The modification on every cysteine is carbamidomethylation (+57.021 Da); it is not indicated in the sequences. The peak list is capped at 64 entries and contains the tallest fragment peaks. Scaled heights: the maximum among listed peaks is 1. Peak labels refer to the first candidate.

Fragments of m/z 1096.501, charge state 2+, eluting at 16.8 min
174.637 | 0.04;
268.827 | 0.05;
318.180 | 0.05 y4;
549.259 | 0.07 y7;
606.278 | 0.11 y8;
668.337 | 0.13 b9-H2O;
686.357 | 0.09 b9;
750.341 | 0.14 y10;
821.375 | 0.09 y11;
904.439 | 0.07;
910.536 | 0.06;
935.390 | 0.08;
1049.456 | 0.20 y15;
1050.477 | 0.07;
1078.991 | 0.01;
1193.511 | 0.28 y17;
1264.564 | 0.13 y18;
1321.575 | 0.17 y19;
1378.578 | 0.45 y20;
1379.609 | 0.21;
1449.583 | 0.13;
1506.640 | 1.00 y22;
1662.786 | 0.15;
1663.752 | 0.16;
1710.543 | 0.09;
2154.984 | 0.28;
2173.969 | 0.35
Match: LGGSAGSGVGAGGAGSGGGGAGSGSGSGGGK
Est. probability: 0.90
Mods: none; Molecular formula: C83H138N32O38; Monoisotopic mass: 2190.9850 Da; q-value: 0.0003; Precursor neutral mass: 2190.987 Da; Order not fixed by the main ion series: L1-V9, G10-A11, G15-S16, G22-S23, S25-S27, G28-K31

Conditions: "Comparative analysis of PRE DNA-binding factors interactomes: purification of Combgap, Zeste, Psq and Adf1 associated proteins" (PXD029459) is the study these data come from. Sample: Drosophila melanogaster. Sample details: strain: S2 cells; material: nuclear extract; extract: immunoprecipitation eluate. The digestion used trypsin. Acquired on Orbitrap Fusion Lumos.